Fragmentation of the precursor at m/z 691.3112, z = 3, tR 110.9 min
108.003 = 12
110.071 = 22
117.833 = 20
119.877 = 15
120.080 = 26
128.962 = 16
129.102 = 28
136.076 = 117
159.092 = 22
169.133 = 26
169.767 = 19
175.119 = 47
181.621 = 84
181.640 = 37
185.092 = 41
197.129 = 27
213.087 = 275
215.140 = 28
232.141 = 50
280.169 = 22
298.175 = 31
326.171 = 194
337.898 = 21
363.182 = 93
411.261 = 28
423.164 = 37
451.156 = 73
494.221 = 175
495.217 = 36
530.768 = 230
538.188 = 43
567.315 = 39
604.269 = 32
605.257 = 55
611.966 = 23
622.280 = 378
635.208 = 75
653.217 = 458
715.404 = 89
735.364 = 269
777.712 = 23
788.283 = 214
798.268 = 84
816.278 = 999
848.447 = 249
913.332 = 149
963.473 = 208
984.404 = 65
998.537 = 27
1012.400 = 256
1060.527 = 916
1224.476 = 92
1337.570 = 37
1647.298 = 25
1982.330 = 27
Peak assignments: 175.119 y1; 232.141 y2; 363.182 y3; 494.221 y4; 622.280 y5; 735.364 y6; 848.447 y7; 963.473 y8; 1060.527 y9; 530.768 y9++; 451.156 b4; 538.188 b5; 653.217 b6; 816.278 b7; 913.332 b8; 1012.400 b9; 1224.476 b11; 1337.570 b12; 605.257 y5-NH3; 635.208 b6-H2O; 798.268 b7-H2O; 423.164 a4; 788.283 a7; 984.404 a9; 169.133 internal-PV-CO; 185.092 internal-PD-CO; 197.129 internal-PV; 213.087 internal-PD; 326.171 internal-PDL; 567.315 internal-PDLLQ; 110.071 immonium H; 136.076 immonium Y
Candidate: EN[Ammonia-loss]SHSDYPVPDLLQMMGR (0.70)
Measured neutral mass: 2070.912 Da

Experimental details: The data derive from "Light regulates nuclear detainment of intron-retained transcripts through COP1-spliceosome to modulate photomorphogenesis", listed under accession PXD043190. Species sampled: Arabidopsis thaliana. Experimental condition: genotype: DCS3 overexpression (HA tag); treatment: immunoprecipitation bait DCS3 (HA tag). Digested with trypsin. Which instrument and fragmentation? Orbitrap Fusion and HCD.